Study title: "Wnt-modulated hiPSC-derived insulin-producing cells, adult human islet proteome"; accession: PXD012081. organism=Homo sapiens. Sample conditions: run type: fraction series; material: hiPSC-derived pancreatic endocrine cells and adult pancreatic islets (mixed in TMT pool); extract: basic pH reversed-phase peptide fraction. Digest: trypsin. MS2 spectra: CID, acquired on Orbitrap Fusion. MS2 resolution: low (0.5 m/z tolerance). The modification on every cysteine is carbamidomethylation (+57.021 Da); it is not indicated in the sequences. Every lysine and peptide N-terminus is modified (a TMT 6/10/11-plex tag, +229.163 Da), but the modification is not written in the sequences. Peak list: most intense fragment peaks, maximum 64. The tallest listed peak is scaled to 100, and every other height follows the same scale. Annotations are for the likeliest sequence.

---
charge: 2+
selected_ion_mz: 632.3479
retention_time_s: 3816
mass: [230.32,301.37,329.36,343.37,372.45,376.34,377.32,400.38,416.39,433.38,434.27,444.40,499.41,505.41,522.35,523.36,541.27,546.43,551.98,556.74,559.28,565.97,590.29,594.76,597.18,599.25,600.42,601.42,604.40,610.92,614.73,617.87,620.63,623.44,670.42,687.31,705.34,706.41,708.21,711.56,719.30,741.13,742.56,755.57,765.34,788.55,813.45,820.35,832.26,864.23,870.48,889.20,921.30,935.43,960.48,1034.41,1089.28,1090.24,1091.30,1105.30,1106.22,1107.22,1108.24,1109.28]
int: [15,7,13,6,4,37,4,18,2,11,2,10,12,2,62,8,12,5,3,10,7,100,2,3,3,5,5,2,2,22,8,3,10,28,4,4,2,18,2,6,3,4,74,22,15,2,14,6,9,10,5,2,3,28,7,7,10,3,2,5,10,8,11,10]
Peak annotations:
mz,ion
742.56,b6+
522.35,y4+
623.44,parent-H2O++
935.43,y9+
400.38,b2+
765.34,y7+
813.45,b7+
329.36,b1+
499.41,b3+
523.36,y4+ iso1
960.48,b8+
301.37,a1+
372.45,a2+
505.41,y4-NH3+
Candidates:
#1 VAVGADAFER - 99%
Chemical formula: C53[13C]4H91N14[15N]O17
Backbone bonds with an ion: 6 of 9
Source protein: Matrix remodeling-associated protein 8 (MXRA8, Q9BRK3)
Species: Homo sapiens